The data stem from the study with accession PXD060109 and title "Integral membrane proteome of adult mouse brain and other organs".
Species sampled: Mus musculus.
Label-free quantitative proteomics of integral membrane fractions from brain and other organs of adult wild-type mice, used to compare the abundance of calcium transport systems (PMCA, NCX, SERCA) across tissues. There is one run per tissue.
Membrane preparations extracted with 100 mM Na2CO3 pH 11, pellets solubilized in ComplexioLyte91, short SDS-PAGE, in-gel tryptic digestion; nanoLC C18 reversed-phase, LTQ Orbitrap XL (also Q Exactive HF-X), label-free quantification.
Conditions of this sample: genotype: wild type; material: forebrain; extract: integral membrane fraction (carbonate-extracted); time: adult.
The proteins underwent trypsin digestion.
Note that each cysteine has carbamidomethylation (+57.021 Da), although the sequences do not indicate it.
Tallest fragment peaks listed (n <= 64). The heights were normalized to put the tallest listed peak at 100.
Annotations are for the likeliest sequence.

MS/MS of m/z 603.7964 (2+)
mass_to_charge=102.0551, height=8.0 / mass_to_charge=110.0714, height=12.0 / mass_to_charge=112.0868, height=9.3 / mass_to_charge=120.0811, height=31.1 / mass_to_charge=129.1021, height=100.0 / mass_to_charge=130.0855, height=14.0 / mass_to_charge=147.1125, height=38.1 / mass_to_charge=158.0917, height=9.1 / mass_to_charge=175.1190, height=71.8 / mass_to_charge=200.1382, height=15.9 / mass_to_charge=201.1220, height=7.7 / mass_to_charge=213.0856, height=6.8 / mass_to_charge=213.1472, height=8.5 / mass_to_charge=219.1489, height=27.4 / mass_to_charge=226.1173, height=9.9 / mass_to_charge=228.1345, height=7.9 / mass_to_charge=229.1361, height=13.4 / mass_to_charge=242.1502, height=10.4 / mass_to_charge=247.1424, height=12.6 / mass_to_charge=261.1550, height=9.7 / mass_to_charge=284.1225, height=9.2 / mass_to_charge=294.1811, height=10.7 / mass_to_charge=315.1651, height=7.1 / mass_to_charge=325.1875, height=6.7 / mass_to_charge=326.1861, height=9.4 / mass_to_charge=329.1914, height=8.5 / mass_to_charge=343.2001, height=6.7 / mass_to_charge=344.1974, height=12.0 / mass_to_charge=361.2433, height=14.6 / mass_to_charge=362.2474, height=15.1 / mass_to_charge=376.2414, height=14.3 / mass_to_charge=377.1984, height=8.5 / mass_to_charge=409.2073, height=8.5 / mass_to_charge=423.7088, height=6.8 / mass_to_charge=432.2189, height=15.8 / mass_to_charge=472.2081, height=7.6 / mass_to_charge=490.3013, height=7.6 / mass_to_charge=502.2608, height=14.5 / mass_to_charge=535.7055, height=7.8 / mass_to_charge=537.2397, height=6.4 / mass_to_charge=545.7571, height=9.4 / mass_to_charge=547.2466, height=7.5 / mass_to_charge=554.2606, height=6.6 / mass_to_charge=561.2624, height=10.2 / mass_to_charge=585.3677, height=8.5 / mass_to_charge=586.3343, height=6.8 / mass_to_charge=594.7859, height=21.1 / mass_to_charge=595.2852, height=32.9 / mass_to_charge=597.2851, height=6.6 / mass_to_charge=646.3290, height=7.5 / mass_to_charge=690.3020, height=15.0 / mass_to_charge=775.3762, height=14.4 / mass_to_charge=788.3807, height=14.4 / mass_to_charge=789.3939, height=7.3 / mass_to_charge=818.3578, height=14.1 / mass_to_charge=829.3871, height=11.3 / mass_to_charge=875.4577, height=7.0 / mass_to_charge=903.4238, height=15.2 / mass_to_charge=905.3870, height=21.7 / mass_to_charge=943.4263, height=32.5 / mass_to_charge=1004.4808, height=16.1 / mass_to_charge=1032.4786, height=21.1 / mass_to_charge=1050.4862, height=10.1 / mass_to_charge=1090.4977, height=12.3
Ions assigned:
y1 +R 175.1190
y3 +QE 432.2189
y4 +E 561.2624
y5 +E 690.3020
y6++ +R 423.7088
y8++ +FN 554.2606
b2 +VF 247.1424
b5 +NRE 646.3290
b6 +E 775.3762
b7 +Q 903.4238
b8 +E 1032.4786
y1-NH3 158.0917
y6-NH3 829.3871
y7-NH3 943.4263
y7-NH3++ 472.2081
y8-NH3 1090.4977
y8-NH3++ 545.7571
b2-H2O 229.1361
a2 219.1489
a8 1004.4808
precursor-H2O++ 594.7859
precursor-NH3++ 595.2852
imm. E 102.0551
imm. R-NH3 112.0868
imm. F 120.0811
First choice: VFNREEQER
Assignment confidence: firm
Elemental formula: C50H79N17O18
Backbone bonds with an ion: 8 of 8
Neutral mass: 1205.578 Da
Residues the ladder does not order: none